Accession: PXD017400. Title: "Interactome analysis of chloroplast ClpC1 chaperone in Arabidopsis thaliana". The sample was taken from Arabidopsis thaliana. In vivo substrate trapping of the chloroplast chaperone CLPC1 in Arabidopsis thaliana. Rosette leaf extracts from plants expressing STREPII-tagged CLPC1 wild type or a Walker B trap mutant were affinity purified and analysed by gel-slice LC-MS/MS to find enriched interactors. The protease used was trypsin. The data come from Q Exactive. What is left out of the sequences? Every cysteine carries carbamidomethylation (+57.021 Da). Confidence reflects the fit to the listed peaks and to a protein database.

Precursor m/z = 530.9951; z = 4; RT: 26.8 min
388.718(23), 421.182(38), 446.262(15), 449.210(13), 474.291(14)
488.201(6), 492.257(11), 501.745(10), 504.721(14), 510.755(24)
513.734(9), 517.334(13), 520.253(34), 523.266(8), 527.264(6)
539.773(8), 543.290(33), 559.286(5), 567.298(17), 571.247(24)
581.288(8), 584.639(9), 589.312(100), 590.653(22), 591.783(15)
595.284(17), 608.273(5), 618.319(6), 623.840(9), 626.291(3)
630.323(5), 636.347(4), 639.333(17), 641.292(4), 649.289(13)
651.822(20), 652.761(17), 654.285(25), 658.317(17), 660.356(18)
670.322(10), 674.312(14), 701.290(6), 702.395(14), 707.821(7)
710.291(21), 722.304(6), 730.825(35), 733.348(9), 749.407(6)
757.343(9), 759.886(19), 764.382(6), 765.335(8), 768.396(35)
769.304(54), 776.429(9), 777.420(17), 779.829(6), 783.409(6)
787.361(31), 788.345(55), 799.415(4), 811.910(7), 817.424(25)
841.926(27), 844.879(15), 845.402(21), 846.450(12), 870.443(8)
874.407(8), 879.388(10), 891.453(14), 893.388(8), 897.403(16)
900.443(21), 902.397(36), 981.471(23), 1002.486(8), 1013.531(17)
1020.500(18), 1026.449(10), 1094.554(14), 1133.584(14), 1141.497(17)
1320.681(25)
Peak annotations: y(5) (654.285), y(6) (769.304), y(7) (897.403), y(7)²⁺ (449.210), y(8) (1026.449), y(8)²⁺ (513.734), y(9) (1141.497), y(9)²⁺ (571.247), y(10)²⁺ (652.761), y(11)²⁺ (710.291), b(4) (474.291), b(5) (589.312), b(6) (702.395), b(7) (817.424), y(7)-H2O (879.388), y(8)-H2O²⁺ (504.721), y(11)-H2O²⁺ (701.290), b(7)-H2O (799.415), int. DEKD (488.201)
Rank 1: RIGFDLDYDEKDS[Formyl]SYNR (confidence 45%); else RIGFDLDYDEKDSS[Formyl]YNR (confidence 45%); else something else (confidence 10%)
These differ only in where the modification sits.
Measured neutral mass: 2119.951 Da